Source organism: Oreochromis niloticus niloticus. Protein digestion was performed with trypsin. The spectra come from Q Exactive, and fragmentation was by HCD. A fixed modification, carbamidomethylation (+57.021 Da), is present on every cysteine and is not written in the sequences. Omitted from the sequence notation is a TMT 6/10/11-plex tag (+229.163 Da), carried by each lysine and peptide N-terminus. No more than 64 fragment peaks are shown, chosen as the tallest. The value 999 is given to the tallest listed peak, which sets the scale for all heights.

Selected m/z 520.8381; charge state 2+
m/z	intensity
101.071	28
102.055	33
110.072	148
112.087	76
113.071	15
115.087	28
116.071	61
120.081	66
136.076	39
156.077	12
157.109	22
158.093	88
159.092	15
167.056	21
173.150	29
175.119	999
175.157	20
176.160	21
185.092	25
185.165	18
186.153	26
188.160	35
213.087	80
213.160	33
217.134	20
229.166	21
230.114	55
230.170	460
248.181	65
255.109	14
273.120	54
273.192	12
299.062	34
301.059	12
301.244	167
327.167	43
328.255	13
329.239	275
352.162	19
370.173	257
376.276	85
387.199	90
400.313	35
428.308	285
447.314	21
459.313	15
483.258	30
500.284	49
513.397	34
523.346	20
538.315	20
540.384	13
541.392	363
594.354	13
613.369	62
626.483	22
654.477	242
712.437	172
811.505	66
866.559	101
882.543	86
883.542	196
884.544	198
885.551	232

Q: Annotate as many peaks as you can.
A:
112.087	immonium R-NH3
157.109	y1-H2O
158.093	y1-NH3
175.119	y1
185.092	int. PD-CO
185.165	int. VI-CO
213.087	int. PD
213.160	int. VI
230.170	cleaved tag
273.120	y2-NH3
301.244	a1
329.239	b1
370.173	y3-NH3
387.199	y3
400.313	a2
428.308	b2
483.258	y4-NH3
500.284	y4
513.397	a3
541.392	b3
613.369	y5
626.483	a4
654.477	b4
712.437	y6
866.559	b6

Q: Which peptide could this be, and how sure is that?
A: VVILPDR
ID confidence: 98%

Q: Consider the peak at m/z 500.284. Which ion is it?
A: m/z 500.284 = y4; the last 4 residues (LPDR), charge 1+.

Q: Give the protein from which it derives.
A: Ubiquitin carboxyl-terminal hydrolase (USP5, I3K5G9), residues 120 to 126.